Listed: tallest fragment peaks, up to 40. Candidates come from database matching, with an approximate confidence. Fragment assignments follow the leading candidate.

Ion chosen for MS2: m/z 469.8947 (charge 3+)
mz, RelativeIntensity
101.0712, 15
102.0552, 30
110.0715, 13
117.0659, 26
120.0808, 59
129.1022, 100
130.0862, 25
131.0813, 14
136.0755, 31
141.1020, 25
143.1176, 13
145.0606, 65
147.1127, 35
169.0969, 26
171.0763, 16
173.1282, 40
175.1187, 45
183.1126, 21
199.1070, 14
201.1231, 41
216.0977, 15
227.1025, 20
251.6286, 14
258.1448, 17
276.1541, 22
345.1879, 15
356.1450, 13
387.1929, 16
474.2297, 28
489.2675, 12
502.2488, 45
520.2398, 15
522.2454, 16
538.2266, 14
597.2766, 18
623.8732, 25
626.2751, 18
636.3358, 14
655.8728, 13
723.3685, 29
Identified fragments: y1 (147.11); y2 (276.15); y4 (502.25); y4 2+ (251.63); b4 (520.24); y1-H2O (129.10); y1-NH3 (130.09); y2-H2O (258.14); internal PEE (356.15); imm(E) (102.06); imm(F) (120.08)
Rank 1: KFDEIDSAPEEK
Confidence: fairly confident, 90%
Other contenders: none
Mods: none
Calculated mass: 1406.6565 Da
Cleavages seen: 4 of 11
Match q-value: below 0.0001
Order taken from the database: K1-E4, I5-A8, P9-E10
Further peaks fit a co-eluting peptide: SGASFDNLK/2 at m/z 469.73, with b2 (145.06); b3 (216.10); y4 (489.27); y5 (636.34); y6 (723.37)

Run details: The sample was prepared from Phaeocystis antarctica. Proteins were proteolysed with trypsin. Acquired on Q Exactive.